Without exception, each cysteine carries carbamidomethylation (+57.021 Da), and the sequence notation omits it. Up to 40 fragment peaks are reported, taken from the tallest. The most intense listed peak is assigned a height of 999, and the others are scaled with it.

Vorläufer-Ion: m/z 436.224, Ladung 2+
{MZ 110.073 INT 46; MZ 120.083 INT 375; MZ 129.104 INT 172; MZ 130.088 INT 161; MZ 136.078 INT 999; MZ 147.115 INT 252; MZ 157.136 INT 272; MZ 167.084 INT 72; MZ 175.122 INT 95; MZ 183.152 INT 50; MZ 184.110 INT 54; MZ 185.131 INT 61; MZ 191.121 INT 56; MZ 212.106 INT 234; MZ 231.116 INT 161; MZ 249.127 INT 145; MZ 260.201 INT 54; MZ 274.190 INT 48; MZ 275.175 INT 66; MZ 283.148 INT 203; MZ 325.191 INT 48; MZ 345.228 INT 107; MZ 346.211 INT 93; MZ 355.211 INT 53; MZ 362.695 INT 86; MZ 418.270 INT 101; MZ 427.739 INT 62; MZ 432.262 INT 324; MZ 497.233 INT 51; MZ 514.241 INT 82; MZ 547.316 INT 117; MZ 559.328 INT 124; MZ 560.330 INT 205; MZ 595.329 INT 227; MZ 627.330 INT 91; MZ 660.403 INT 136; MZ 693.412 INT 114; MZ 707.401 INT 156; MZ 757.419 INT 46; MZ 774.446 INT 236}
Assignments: 136.078 = imm Y; 120.083 = imm F; 432.262 = y(4); 595.329 = y(5); 249.127 = a(2); 345.228 = y(3); 175.122 = y(1); 362.695 = y(6)-18^2; 274.190 = y(2)
Call: EFYSAVR
Estimated confidence: high
Monoisotopic mass: 870.4236 Da | Intensity explained: 40% | Bond coverage: 5 of 6 | Source protein: Glutathione biosynthesis bifunctional protein GshAB (gshAB, A0AAW9KDN7) | Protein positions: 260-266 | Protein's organism: Carnobacterium maltaromaticum | Precursor neutral mass: 870.433 Da

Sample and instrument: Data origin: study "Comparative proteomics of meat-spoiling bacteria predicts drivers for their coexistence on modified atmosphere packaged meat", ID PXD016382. Recorded for this sample: material: bacterial cells; medium: meat simulation medium; time: exponential growth phase. Protease used: trypsin. Mass spectrometer Q Exactive HF-X, fragmentation HCD.